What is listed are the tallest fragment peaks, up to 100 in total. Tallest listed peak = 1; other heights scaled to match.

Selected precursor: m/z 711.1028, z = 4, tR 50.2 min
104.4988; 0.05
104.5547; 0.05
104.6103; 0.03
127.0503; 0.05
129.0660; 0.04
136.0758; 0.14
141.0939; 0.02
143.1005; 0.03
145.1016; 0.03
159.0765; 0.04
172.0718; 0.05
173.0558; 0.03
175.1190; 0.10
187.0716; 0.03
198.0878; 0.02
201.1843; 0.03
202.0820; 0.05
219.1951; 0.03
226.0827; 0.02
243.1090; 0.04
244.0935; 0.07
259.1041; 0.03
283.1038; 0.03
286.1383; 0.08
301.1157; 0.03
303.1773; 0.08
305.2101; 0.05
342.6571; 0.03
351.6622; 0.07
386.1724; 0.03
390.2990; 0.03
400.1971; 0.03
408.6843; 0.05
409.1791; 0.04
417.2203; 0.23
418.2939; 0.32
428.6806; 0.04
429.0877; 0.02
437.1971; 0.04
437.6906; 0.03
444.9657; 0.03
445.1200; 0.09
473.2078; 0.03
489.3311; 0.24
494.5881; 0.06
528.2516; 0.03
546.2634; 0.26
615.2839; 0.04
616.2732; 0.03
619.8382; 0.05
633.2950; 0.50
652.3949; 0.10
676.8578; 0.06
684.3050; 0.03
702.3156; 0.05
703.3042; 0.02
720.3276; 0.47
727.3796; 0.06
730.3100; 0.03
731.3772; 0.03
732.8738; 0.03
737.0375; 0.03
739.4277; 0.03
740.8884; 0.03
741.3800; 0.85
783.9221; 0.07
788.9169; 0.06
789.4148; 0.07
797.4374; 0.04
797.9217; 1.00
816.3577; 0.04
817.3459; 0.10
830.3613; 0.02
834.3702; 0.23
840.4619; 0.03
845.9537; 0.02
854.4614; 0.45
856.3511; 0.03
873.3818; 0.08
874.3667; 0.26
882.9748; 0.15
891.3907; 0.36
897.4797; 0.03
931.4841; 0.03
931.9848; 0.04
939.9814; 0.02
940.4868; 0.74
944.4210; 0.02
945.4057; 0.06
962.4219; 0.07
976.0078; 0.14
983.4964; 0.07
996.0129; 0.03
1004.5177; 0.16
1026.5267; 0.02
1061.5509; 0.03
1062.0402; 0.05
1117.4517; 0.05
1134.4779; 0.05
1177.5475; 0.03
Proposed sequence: (+304.21)-IAYSDEVRNELLGDAGNSSENQR, 0.99
Formula: C110[13C]7H189N36[15N]O45; Precursor error: -0.8 ppm; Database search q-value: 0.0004; Neutral mass: 2840.382 Da
Assignments: 797.9217 b11(2+), 741.3800 b10(2+), 940.4868 b14(2+), 633.2950 y5, 720.3276 y6, 854.4614 b5, 891.3907 y8, 418.2939 b1, 546.2634 y4, 874.3667 y8-17, 489.3311 b2, 834.3702 y7, 417.2203 y3, 1004.5177 b16(2+), 882.9748 b13(2+), 976.0078 b15(2+), 136.0758 Y immonium, 817.3459 y7-17, 175.1190 y1, 652.3949 b3, 286.1383 int. LGD, 873.3818 y8-18, 303.1773 y2, 983.4964 b6, 351.6622 y6-18(2+), 962.4219 y9, 244.0935 int. NE, 789.4148 b11-17(2+), 788.9169 b11-18(2+), 945.4057 y9-17, 676.8578 b9(2+), 305.2101 cleaved tag, 408.6843 y7-18(2+), 1117.4517 y11-17, 702.3156 y6-18, 619.8382 b8(2+), 202.0820 int. NS, 1134.4779 y11, 172.0718 int. GN, 243.1090 int. NQ, 931.9848 b14-18(2+) M+1, 159.0765 int. DA-28, 437.1971 y8-18(2+), 816.3577 y7-18, 409.1791 y7-17(2+), 129.0660 int. AG, 615.2839 y5-18, 390.2990 a1, 732.8738 b10-17(2+), 400.1971 y3-17, 931.4841 b14-18(2+), 528.2516 y4-18, 187.0716 int. DA, 301.1157 int. GDAG, 739.4277 b4, 173.0558 int. GD, 437.6906 y8-17(2+), 996.0129 b16-17(2+), 473.2078 y9-17(2+), 259.1041 int. GNS, 616.2732 y5-17, 226.0827 int. NE-18, 703.3042 y6-17, 845.9537 b12-17(2+), 944.4210 y9-18

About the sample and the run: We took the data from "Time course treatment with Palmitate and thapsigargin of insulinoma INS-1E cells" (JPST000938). Species: Rattus rattus. Experimental condition: material: INS-1E insulinoma cells; strain: INS-1E. Enzyme used for proteolysis: trypsin. MS2 spectra: HCD, acquired on LTQ Orbitrap Velos.